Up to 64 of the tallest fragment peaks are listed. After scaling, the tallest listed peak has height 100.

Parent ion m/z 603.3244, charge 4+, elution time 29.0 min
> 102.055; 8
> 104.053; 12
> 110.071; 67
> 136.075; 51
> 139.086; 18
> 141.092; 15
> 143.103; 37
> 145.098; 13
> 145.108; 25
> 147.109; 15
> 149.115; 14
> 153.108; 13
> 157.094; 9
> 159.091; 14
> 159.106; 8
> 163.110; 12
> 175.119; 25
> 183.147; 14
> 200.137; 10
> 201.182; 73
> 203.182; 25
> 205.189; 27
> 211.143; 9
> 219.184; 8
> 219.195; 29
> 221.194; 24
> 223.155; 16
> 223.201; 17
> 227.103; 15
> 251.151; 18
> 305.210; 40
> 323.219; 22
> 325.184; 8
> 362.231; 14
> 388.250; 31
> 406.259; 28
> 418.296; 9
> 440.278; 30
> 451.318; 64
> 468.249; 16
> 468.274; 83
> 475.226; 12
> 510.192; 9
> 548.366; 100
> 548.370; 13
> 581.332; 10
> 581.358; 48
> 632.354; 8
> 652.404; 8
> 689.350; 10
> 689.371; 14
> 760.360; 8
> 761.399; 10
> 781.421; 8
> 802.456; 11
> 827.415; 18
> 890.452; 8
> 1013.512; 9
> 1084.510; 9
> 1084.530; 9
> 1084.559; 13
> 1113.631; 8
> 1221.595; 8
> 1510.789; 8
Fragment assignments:
- 451.32: y1 +K[+304.2054]
- 548.37: y2 +P
- 468.27: b1 +[+304.2054]-Y
- 581.36: b2 +L
- 827.42: b4 +MD
- 1084.53: b7 +EGA
- 1221.60: b8 +H
- 440.28: a1
- 102.06: imm. E
- 104.05: imm. M
- 110.07: imm. H
- 136.08: imm. Y
- 305.21: cleaved tag
Peptide: [+304.2054]-YLMDEGAHLHIYDPK[+304.2054] (very strong, 99%)
Mass error: +3.0 ppm
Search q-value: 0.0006

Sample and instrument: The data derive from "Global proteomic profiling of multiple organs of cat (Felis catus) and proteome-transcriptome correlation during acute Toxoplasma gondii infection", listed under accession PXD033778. The sample under study is from Felis catus. Cats were orally infected with Toxoplasma gondii PRU cysts or given PBS, and six organs were harvested on day 7 post-infection. iTRAQ 8-plex proteomics compared infected and control cats in each organ. Sample details: time: 7 days post-infection. For digestion, trypsin was used. What were the spectra measured on? TripleTOF 5600.